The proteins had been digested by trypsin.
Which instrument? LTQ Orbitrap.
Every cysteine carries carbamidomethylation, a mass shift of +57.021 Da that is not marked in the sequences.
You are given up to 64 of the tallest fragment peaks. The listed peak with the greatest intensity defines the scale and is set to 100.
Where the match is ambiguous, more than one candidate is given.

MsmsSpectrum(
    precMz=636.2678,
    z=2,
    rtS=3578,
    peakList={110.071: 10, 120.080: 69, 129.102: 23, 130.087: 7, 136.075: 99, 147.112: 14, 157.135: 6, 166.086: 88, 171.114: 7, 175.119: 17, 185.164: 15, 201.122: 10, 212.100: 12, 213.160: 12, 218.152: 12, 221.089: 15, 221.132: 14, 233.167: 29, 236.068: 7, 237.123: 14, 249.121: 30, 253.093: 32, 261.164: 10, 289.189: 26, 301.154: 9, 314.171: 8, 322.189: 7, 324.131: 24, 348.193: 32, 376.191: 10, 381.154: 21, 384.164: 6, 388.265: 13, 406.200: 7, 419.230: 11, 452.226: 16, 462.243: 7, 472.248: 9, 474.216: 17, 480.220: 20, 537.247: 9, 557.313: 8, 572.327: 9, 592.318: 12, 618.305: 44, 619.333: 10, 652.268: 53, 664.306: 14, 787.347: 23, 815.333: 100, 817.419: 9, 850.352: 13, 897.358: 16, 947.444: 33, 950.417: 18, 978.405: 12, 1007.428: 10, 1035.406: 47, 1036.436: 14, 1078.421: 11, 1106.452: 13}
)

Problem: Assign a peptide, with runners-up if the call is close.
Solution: DHAGVGDYYGAF (near certain)

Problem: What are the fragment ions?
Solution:
166.086,y1
237.123,y2
253.093,b2
324.131,b3
381.154,b4
480.220,b5
537.247,b6
652.268,b7
815.333,b8
978.405,b9
1035.406,b10
1106.452,b11
452.226,a5
1007.428,a10
110.071,imm. H
120.080,imm. F
136.075,imm. Y

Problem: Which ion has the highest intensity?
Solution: It is b8 at m/z 815.333: the first 8 residues (DHAGVGDY), charge 1+.

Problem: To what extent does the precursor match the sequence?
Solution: The deviation from the calculated m/z of 636.2700 is -3.5 ppm.